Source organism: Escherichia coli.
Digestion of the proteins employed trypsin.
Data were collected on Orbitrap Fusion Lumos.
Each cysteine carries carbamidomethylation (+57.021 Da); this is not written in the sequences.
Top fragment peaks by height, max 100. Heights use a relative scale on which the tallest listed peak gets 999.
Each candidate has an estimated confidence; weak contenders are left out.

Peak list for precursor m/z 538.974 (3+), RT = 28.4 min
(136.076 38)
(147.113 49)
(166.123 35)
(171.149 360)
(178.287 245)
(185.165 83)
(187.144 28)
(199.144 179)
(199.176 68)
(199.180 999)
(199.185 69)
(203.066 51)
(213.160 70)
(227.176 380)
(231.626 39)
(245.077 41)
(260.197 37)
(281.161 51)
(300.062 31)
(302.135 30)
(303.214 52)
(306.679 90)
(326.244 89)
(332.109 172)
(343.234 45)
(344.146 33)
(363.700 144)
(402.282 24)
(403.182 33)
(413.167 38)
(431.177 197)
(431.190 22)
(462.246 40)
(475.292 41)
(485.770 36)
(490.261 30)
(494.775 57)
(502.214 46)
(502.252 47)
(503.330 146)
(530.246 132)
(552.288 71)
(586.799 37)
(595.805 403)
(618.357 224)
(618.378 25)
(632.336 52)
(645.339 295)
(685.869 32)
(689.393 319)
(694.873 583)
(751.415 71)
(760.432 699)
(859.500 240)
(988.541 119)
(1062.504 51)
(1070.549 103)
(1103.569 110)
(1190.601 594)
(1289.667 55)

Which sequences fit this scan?
IIVVSDEVAADTVRK
Match confidence: very strong, 99%

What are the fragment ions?
y1	147.113
internal VV-CO	171.149
internal IV-CO	185.165
internal VV	199.144
a2	199.180
internal SD	203.066
internal IV	213.160
b2	227.176
internal DE	245.077
internal VSD	302.135
y2	303.214
b3	326.244
internal SDE	332.109
internal DEV	344.146
y3	402.282
internal VSDE	431.177
y9-H2O(2+)	485.770
y9(2+)	494.775
y4	503.330
y10(2+)	552.288
y11-H2O(2+)	586.799
y11(2+)	595.805
y5	618.357
y12(2+)	645.339
y13-H2O(2+)	685.869
y6	689.393
y13(2+)	694.873
y14(2+)	751.415
y7	760.432
y8	859.500
y9	988.541
y10	1103.569
y11	1190.601
y12	1289.667

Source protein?
PTS system mannose-specific EIIAB component (manX, P69799), residues 191 to 205.

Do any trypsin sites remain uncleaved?
1 in total, after R14.

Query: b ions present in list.
b2 and b3.

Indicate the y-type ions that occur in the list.
y1, y2, y3, y4, y5, y6, y7, y8, y9, y10, y11, y12, y13 and y14.